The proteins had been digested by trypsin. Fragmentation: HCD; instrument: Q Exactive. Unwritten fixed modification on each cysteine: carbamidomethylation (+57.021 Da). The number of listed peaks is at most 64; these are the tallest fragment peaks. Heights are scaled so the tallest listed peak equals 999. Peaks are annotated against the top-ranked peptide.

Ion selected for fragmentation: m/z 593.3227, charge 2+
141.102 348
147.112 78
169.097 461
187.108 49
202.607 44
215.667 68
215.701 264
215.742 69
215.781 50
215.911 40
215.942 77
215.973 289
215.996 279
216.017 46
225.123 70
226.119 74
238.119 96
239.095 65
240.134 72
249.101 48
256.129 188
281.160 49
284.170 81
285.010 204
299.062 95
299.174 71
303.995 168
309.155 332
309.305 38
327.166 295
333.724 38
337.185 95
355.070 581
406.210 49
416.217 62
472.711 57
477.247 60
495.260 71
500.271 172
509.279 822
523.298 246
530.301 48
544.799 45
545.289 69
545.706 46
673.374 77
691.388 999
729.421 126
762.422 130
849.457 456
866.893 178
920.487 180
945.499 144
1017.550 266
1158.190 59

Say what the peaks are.
147.112 [y1 +K]; 284.170 [y2 +H]; 523.298 [y5 +PAA]; 691.388 [y7 +PA]; 762.422 [y8 +A]; 849.457 [y9 +S]; 920.487 [y10 +A]; 1017.550 [y11 +P]; 509.279 [y11++]; 544.799 [y12++ +A]; 169.097 [b2 +PA]; 337.185 [b4 +PA]; 495.260 [b6 +SA]; 500.271 [y11-H2O++]; 406.210 [b5-H2O]; 477.247 [b6-H2O]; 141.102 [a2]; 238.119 [int PAS-H2O]; 240.134 [int APA]; 256.129 [int PAS]; 327.166 [int APAS]

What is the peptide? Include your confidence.
PAPASAPAPAAHK
Match confidence: very strong

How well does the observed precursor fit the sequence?
The error is +0.5 ppm relative to the theoretical m/z of 593.3224.

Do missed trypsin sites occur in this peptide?
None were missed.

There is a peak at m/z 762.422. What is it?
The signal at m/z 762.422 is annotated y8: the last 8 residues (APAPAAHK), charge 1+.